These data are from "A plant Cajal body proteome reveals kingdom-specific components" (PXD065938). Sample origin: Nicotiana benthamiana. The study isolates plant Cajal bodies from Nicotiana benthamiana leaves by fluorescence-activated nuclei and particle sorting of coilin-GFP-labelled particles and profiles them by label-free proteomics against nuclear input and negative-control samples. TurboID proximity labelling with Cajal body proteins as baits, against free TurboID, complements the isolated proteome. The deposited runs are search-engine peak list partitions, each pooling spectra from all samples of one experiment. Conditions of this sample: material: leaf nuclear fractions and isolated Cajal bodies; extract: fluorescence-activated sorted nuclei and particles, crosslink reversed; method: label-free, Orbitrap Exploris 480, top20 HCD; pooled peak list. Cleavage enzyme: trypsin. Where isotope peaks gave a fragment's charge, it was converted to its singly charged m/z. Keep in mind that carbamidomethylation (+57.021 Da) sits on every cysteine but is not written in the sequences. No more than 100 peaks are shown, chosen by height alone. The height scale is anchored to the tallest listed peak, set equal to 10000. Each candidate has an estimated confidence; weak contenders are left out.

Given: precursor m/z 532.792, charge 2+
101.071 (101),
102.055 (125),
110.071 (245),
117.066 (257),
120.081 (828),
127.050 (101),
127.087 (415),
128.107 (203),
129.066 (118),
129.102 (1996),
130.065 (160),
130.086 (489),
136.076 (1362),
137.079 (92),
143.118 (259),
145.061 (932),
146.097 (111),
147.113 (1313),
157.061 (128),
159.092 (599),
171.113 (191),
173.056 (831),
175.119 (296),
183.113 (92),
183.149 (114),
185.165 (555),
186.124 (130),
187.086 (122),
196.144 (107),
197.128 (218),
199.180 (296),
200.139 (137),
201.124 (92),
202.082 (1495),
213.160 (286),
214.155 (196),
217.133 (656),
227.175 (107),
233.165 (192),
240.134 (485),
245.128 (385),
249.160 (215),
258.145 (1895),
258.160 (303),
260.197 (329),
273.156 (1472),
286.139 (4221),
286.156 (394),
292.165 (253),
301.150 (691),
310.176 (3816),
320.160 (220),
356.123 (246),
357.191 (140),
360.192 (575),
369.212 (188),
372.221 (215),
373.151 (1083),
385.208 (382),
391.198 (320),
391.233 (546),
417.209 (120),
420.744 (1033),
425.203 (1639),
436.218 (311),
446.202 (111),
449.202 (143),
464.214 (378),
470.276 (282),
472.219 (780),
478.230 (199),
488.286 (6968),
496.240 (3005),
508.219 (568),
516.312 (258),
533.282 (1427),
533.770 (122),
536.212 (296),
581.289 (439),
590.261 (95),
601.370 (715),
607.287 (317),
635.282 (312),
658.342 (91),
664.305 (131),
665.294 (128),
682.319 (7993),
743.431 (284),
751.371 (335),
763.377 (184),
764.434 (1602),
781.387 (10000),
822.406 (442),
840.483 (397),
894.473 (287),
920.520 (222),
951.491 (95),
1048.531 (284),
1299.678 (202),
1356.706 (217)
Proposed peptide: SGGVYIPPFK
How sure: almost certain
Next best: nothing close
Elemental formula: C52H77N11O13
Matched intensity: 29%
Cleavages seen: 7 of 9
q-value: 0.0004
Precursor neutral mass: 1063.569 Da
Order not fixed by the main ion series: S1-G2, P8-F9
Annotated peaks:
a2	117.066
imm F	120.081
b2-H2O	127.050
y1-H2O	129.102
y1-NH3	130.086
imm Y	136.076
imm Y 13C	137.079
b2	145.061
y1	147.113
b3	202.082
a4	273.156
b4	301.150
internal-GVY	320.160
y3	391.233
a5	436.218
b5-H2O	446.202
b5	464.214
y4-H2O	470.276
y4	488.286
y5	601.370
y6	764.434
y8	920.520